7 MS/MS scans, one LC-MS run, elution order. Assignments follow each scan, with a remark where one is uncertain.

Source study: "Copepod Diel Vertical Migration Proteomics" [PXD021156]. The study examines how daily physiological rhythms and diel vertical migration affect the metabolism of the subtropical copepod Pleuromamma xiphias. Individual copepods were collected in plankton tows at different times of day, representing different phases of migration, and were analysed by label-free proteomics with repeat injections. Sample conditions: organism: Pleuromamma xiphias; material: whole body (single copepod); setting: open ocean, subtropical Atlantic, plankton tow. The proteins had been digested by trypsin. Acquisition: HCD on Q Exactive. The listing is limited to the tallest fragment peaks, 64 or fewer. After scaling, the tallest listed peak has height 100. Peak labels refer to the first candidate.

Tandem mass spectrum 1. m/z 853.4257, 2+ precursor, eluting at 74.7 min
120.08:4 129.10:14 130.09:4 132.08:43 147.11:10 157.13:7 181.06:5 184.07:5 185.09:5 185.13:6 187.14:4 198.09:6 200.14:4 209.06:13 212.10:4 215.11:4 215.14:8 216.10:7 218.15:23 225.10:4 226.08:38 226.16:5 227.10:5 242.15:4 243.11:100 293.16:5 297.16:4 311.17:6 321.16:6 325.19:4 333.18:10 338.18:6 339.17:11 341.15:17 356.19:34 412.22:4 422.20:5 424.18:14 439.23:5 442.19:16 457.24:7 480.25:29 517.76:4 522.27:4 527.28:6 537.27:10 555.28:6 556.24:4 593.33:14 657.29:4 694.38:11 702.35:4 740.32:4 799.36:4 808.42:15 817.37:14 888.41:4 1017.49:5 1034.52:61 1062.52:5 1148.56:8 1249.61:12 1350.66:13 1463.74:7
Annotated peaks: none
Match: no reliable match

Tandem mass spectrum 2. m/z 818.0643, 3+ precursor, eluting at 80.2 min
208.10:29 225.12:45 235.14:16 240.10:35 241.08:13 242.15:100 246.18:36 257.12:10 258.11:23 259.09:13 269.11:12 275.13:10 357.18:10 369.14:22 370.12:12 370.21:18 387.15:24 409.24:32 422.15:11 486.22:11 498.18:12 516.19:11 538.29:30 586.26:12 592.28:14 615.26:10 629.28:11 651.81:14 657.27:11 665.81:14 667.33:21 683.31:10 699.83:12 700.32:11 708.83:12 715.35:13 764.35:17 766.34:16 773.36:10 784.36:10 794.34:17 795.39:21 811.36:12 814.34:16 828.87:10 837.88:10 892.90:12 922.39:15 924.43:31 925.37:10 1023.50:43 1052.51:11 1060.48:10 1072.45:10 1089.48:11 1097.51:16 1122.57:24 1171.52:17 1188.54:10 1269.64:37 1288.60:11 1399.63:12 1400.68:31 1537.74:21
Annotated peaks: 1023.50 = y8 | 1122.57 = y9 | 1269.64 = y10 | 1400.68 = y11 | 1537.74 = y12 | 242.15 = b2 | 370.21 = b3 | 1052.51 = b8 | 592.28 = b9++ | 665.81 = b10++ | 715.35 = b11++ | 764.35 = y6-NH3 | 1097.51 = y17-NH3++ | 225.12 = b2-NH3
Match: LQQFFNHHMFVLEQE[Methyl]EYAK
P(correct): 15%
Lower-ranked matches: LQQFFNHHMFVLEQEE[Methyl]YAK [15%]; something unlisted [70%]

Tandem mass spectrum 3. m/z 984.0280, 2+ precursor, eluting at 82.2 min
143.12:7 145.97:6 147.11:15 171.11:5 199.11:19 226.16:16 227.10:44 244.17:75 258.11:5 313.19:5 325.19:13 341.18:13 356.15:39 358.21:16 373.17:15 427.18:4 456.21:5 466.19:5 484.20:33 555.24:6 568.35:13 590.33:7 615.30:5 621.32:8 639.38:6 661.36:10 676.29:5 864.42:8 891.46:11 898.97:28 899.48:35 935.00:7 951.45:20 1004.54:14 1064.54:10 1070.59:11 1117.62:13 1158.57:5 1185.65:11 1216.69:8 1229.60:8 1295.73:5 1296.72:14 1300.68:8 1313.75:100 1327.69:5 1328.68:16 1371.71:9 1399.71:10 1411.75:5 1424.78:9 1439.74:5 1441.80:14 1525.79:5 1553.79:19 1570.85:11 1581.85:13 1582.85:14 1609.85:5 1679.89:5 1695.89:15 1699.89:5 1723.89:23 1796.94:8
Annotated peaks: 147.11 = y1 | 244.17 = y2 | 358.21 = y3 | 568.35 = y5 | 639.38 = y6 | 891.46 = y8 | 1004.54 = y9 | 1117.62 = y10 | 1216.69 = y11 | 1313.75 = y12 | 1441.80 = y13 | 1570.85 = y14 | 1699.89 = y15 | 1796.94 = y16 | 898.97 = y16++ | 171.11 = b2 | 1328.68 = b12 | 1399.71 = b13 | 1609.85 = b15 | 1723.89 = b16 | 226.16 = y2-H2O | 341.18 = y3-NH3 | 1295.73 = y12-H2O | 1296.72 = y12-NH3 | 1424.78 = y13-NH3 | 143.12 = a2 | 1300.68 = a12 | 1371.71 = a13 | 1581.85 = a15 | 1695.89 = a16 | 199.11 = PE-CO internal | 227.10 = PE internal | 258.11 = EQ internal | 325.19 = QPV internal | 356.15 = PEE internal | 427.18 = APEE internal | 484.20 = PEEQ internal | 899.48 = y16++ M+1 | 1582.85 = a15 M+1
Match: VAPEEQPVLLTEAPLNPK with a sodium ion in place of a proton (+21.982 Da) (unlocalised)
P(correct): 90%

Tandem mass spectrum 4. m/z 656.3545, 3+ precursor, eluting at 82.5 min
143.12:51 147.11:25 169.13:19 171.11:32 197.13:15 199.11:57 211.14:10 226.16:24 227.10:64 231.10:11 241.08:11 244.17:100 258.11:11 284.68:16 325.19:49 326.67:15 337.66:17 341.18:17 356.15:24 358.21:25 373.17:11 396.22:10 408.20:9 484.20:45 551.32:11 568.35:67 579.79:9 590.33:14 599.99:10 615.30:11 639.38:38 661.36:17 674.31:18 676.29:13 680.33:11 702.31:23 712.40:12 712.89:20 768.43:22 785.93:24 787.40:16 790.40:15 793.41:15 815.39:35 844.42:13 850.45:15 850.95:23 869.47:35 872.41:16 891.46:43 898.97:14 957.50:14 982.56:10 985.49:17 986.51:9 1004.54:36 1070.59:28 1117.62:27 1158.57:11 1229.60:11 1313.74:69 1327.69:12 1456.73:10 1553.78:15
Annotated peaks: 147.11 = y1 | 244.17 = y2 | 358.21 = y3 | 568.35 = y5 | 284.68 = y5++ | 639.38 = y6 | 790.40 = y7 | 891.46 = y8 | 1004.54 = y9 | 1117.62 = y10 | 1313.74 = y12 | 785.93 = y14++ | 898.97 = y16++ | 171.11 = b2 | 226.16 = y2-H2O | 341.18 = y3-NH3 | 551.32 = y5-NH3 | 712.40 = y13-H2O++ | 712.89 = y13-NH3++ | 143.12 = a2 | 169.13 = PV-CO internal | 197.13 = PV internal | 199.11 = PE-CO internal | 211.14 = PL internal | 227.10 = PE internal | 258.11 = EQ internal | 325.19 = QPV internal | 356.15 = PEE internal | 396.22 = APLN internal | 484.20 = PEEQ internal | 680.33 = PEEQPV internal
Match: VAPEEQPVLLTEAPLNPK with a sodium ion in place of a proton (+21.982 Da); the site is not settled
P(correct): 90%

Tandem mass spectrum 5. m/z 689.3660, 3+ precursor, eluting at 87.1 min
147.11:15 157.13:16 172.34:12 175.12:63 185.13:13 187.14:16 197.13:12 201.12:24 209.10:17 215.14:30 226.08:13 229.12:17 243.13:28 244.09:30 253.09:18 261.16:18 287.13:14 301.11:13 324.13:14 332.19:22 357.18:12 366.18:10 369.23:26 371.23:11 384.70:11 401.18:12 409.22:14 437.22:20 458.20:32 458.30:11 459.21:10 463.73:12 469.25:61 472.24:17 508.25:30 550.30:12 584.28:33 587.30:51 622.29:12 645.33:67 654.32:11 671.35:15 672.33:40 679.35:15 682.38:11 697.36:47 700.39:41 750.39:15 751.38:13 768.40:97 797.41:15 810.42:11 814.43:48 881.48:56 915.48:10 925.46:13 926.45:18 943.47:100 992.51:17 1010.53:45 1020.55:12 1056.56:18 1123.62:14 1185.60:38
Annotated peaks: none
Match: unknown

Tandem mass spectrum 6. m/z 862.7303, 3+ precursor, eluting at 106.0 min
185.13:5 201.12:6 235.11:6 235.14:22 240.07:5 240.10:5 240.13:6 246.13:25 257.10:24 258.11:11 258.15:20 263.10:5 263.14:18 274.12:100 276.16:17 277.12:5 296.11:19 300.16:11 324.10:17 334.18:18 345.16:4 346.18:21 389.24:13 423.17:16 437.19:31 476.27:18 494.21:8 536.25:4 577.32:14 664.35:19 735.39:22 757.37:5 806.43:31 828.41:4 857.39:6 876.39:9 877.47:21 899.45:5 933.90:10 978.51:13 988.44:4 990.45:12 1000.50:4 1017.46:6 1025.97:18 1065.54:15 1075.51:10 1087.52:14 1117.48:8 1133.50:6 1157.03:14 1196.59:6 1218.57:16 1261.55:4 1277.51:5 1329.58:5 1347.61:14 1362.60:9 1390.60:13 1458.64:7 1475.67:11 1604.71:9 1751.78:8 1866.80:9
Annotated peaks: 276.16 = y2 | 389.24 = y3 | 476.27 = y4 | 577.32 = y5 | 664.35 = y6 | 735.39 = y7 | 806.43 = y8 | 877.47 = y9 | 978.51 = y10 | 1196.59 = y12 | 1347.61 = y13 | 1475.67 = y14 | 1604.71 = y15 | 1751.78 = y16 | 876.39 = y16++ | 1866.80 = y17 | 933.90 = y17++ | 990.45 = y18++ | 1025.97 = y19++ | 1075.51 = y20++ | 1157.03 = y21++ | 274.12 = b2 | 437.19 = b3 | 536.25 = b4 | 1390.60 = b11 | 258.15 = y2-H2O | 1458.64 = y14-NH3 | 1017.46 = y19-NH3++ | 246.13 = a2 | 1362.60 = a11 | 185.13 = AL internal | 201.12 = SL internal | 235.11 = DF-CO internal | 235.14 = YV-CO internal | 240.10 = EQ-H2O internal | 258.11 = EQ internal | 263.10 = DF internal | 263.14 = YV internal | 277.12 = FE internal | 296.11 = C[Carbamidomethyl]Y-CO internal | 300.16 = ALD internal | 324.10 = C[Carbamidomethyl]Y internal | 334.18 = YVA internal | 423.17 = C[Carbamidomethyl]YV internal | 494.21 = C[Carbamidomethyl]YVA internal
Match: LC[Carbamidomethyl]YVALDFEQEM[Oxidation]ATAAASTSLEK plus a sodium ion in place of a proton (+21.982 Da), site not determined
P(correct): 90%

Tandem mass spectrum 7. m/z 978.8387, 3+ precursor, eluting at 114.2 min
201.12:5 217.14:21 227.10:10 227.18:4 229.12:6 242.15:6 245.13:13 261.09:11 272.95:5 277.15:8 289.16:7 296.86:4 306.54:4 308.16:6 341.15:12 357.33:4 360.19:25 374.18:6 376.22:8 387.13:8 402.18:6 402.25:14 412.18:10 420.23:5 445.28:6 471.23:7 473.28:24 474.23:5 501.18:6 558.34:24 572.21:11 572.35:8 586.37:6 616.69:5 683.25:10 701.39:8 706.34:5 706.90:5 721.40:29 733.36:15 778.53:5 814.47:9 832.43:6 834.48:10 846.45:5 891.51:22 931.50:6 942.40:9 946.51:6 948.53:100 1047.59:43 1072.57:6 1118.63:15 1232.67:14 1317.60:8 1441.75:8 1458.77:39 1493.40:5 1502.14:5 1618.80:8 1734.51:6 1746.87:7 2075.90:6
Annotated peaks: 289.16 = y2 | 402.25 = y3 | 558.34 = y5 | 721.40 = y6 | 834.48 = y7 | 891.51 = y8 | 948.53 = y9 | 1047.59 = y10 | 1118.63 = y11 | 1232.67 = y12 | 1458.77 = y14 | 1618.80 = y15 | 1746.87 = y16 | 245.13 = b2 | 374.18 = b3 | 471.23 = b4 | 733.36 = b6 | 846.45 = b7 | 931.50 = y9-NH3 | 1441.75 = y14-NH3 | 217.14 = a2 | 201.12 = VE-CO internal | 227.10 = EP internal | 229.12 = VE internal | 242.15 = IQ internal | 261.09 = ME internal | 277.15 = YL internal | 341.15 = PEN internal | 360.19 = PVY internal | 376.22 = VYL internal | 387.13 = C[Carbamidomethyl]PE internal | 402.18 = IQC[Carbamidomethyl] internal | 412.18 = PENA internal | 473.28 = PVYL internal | 501.18 = C[Carbamidomethyl]PEN internal | 572.35 = PVYLV internal | 701.39 = PVYLVE internal
Match: LMEPVYLVEIQC[Carbamidomethyl]PENAVGGIYGVLNR selected as M+1
P(correct): 99%
Matched intensity: 78%
Bonds covered: 18 of 25